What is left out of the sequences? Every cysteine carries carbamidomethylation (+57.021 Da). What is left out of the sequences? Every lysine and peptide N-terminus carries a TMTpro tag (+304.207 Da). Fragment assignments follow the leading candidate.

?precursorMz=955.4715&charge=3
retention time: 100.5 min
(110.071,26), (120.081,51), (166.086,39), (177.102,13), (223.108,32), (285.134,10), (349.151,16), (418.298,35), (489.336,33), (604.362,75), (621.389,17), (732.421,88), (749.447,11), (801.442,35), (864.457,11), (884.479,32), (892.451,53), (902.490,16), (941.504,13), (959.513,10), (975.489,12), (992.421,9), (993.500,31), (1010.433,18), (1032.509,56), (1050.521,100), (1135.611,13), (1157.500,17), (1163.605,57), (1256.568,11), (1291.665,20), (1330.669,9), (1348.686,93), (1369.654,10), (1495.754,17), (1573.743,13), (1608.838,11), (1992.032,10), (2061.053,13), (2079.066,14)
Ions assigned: 166.086: y1 +F; 223.108: y2 +G; 1010.433: y11; 1157.500: y12 +F; 1256.568: y13 +V; 1369.654: y14 +L; 1573.743: y16 +GF; 418.298: b1 +L; 489.336: b2 +A; 604.362: b3 +D; 732.421: b4 +Q; 892.451: b5 +C; 993.500: b6 +T; 1050.521: b7 +G; 1163.605: b8 +L; 1291.665: b9 +Q; 1348.686: b10 +G; 1495.754: b11 +F; 1608.838: b12 +L; 1992.032: b15 +VFH; 2079.066: b16 +S; 349.151: y4-H2O; 992.421: y11-H2O; 975.489: b6-H2O; 1032.509: b7-H2O; 1330.669: b10-H2O; 2061.053: b16-H2O; 864.457: a5; 1135.611: a8; 285.134: FH internal; 110.071: Imm-H; 120.081: Imm-F
First choice: LADQCTGLQGFLVFHSFGGGTGSGF, probability 99%
Molecular formula: C123[13C]7H191N31[15N]2O38S
Calculated monoisotopic mass: 2863.3924 Da
Intensity explained: 87%
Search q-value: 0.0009
Observed mass: 2863.393 Da
Specificity: one end was not made by the enzyme

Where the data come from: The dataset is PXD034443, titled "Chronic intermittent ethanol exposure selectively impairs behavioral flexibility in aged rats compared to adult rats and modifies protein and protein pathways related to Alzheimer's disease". The origin of the sample is Rattus norvegicus. Experimental condition: material: hippocampus; time: aged (70 weeks old at start); tmt mix: ethanol gavage and water gavage rats; fraction: 14. Peptides were produced with trypsin as the protease. Acquired on Q Exactive HF.